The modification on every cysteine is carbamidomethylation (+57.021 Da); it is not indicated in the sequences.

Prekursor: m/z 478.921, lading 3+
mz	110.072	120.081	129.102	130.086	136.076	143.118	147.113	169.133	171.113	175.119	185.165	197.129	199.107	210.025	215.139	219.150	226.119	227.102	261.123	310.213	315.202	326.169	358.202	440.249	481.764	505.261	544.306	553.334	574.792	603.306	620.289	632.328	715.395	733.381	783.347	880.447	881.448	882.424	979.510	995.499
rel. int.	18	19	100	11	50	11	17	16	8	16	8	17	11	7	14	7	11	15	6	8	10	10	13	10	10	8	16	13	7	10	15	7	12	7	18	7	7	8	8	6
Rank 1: DKPVIVYN[+0.9840]DKDK - high, 99%
Modifications: deamidation on N8
Elemental formula: C64H103N15O22
Calculated monoisotopic mass: 1433.7402 Da
Explained intensity: 51%
Cleavages seen: 6 of 11
Precursor neutral mass: 1433.741 Da
Order taken from the database: D1-V4, D9-D11
Identified fragments:
ion	m/z
y1-H2O	129.102
y1-NH3	130.086
Y immonium	136.076
y1	147.113
b2-H2O	226.119
b2-NH3	227.102
int(PVI)	310.213
b4	440.249
y4	505.261
b5	553.334
y5	620.289
y6	783.347
y7	882.424
y8	995.499

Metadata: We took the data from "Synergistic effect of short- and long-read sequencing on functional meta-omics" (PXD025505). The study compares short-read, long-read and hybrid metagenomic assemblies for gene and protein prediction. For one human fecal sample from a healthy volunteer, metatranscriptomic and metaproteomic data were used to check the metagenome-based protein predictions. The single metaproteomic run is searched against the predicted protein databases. Recorded for this sample: organism: human gut metagenome; material: feces; clinical group: healthy; extract: protein fraction from sequential DNA/RNA/protein extraction, in-gel tryptic digest. Enzymatic digestion was performed using trypsin. Tandem mass spectra were obtained on Q Exactive HF.